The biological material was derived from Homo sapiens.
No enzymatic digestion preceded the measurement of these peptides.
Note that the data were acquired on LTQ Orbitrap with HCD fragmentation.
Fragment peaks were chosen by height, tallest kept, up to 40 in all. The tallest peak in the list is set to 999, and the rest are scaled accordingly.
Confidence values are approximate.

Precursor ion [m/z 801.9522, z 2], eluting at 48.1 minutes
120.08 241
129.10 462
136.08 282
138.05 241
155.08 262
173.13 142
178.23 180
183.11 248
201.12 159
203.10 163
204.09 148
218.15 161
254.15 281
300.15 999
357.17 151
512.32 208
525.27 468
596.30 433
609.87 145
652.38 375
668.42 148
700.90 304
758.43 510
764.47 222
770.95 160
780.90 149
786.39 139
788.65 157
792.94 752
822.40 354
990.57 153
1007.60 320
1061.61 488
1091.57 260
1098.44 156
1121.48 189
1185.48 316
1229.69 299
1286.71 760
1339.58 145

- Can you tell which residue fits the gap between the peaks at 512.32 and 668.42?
  gap=156.10; residue=arginine (R); residue mass=156.10

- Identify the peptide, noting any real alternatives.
  IIRERIPEAPAGPPS
How sure: 99%

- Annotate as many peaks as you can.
  300.15,y3
1286.71,b12-NH3
792.94,p-H2O^2
1061.61,b9-NH3
525.27,y6
596.30,y7
652.38,b12^2
822.40,y9
1007.60,b8
700.90,b13^2
1229.69,b11-NH3
155.08,int GP
1091.57,y11
764.47,b6-NH3
512.32,b4
203.10,y2
990.57,b8-NH3
357.17,y4
668.42,b5